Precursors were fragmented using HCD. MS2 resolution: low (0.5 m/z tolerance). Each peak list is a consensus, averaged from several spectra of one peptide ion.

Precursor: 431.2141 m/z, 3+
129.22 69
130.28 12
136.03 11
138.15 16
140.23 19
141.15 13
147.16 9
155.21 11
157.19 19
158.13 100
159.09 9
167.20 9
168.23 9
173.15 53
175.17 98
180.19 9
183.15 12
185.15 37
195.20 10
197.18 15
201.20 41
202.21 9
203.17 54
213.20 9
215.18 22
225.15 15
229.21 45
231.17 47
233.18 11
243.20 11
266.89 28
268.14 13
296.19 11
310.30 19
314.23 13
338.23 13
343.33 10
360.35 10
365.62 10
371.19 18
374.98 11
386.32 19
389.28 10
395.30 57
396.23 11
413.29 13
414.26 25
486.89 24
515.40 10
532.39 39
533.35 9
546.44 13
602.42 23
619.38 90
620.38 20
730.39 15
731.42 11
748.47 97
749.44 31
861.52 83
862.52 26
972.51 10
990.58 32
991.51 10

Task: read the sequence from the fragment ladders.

A precursor at m/z 431.2141 with charge 3+ means a neutral mass of 1290.620 Da.

With water plus a proton (19.018) as the starting point, the y ladder from the C-terminus reads:
y1 175.17: +156.15 = R
y2 338.23: +163.06 = Y
y3 395.30: +57.07 = G
y4 532.39: +137.09 = H
y5 619.38: +86.99 = S
y6 748.47: +129.09 = E
y7 861.52: +113.05 = L/I
y8 990.58: +129.06 = E
How far from the last y ion to MH+? 301.05 = a mass that would fit D + W

Partial sequence: <gap 301.05>ELESHGYR. Mass does not tell L from I, so L stands for either.

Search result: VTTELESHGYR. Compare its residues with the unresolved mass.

The gap of 301.05 is VTT, calculated 301.164.
Total: 1290.620 Da calculated, 1290.620 Da from the precursor.

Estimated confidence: almost certain, 99%
Fragment assignments:
ion	m/z
immonium Y	136.03
y_1-H2O	157.19
y_1-NH3	158.13
a_2	173.15
y_1	175.17
b_2-H2O	183.15
b_2	201.20
y_4++	266.89
y_5++	310.30
y_2	338.23
y_6++	374.98
y_3	395.30
y_3 13C	396.23
b_4-H2O	413.29
y_4	532.39
y_4 13C	533.35
y_9++	546.44
y_5	619.38
y_5 13C	620.38
y_6	748.47
y_6 13C	749.44
y_7	861.52
y_7 13C	862.52
y_8	990.58
y_8 13C	991.51